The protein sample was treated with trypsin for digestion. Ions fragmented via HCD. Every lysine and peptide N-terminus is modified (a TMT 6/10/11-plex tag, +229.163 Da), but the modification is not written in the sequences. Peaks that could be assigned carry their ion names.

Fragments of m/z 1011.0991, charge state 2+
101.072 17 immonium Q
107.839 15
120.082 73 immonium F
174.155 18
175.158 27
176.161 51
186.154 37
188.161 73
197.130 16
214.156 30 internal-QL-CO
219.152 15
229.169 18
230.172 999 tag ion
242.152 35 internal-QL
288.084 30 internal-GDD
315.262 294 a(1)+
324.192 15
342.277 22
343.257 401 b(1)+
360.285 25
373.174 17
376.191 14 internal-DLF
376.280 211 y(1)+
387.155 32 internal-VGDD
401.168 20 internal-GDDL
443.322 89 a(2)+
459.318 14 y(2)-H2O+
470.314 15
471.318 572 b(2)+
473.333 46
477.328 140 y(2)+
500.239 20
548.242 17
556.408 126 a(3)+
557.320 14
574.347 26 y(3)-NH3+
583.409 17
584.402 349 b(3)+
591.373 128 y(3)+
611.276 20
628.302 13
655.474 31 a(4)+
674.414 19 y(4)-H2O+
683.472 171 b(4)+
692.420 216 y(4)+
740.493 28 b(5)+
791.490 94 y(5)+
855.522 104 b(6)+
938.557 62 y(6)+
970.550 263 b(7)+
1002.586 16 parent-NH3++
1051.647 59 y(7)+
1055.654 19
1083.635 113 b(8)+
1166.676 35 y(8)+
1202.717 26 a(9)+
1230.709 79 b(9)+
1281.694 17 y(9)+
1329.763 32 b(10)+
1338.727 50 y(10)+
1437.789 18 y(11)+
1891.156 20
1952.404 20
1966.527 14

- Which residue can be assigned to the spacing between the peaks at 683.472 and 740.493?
  A difference of 57.021 is observed; it matches glycine (G), residue mass 57.021.

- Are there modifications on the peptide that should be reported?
  Nope.

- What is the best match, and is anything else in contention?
  * IQLVGDDLFVTNTK (prob. 99%)